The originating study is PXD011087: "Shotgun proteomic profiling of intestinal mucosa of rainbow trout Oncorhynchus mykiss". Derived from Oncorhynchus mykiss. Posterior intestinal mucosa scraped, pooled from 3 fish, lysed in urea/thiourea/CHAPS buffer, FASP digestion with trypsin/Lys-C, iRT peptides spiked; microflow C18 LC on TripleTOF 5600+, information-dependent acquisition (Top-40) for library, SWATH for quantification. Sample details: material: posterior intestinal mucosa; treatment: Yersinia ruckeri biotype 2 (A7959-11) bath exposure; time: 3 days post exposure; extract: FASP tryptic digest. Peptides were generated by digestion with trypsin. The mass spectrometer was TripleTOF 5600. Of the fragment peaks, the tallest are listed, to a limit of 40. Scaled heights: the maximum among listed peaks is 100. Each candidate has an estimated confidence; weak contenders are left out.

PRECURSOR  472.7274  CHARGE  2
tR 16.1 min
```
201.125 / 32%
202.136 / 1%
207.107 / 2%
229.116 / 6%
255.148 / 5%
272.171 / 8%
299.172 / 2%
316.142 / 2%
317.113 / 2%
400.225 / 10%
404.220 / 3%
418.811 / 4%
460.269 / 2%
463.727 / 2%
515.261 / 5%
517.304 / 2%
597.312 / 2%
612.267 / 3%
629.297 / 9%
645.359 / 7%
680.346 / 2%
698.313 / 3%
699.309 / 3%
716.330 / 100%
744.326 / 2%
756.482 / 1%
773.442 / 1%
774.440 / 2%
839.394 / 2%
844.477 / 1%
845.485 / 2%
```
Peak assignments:
y2 +PR: 272.171
y3 +Q: 400.225
y4 +D: 515.261
y5 +N: 629.297
y6 +S: 716.330
b2 +DI: 229.116
y2-NH3: 255.148
y5-NH3: 612.267
y6-H2O: 698.313
y6-NH3: 699.309
a2: 201.125
prec-H2O^2+: 463.727
Peptide candidates:
1. DISNDQPR (firm)
PTMs: none; Molecular formula: C37H61N13O16; Monoisotopic mass: 943.4359 Da; Error: +4.6 ppm; Intensity explained: 82%; Backbone bonds with an ion: 5 of 7; Neutral mass: 943.440 Da; Residues the ladder does not order: D1-I2, P7-R8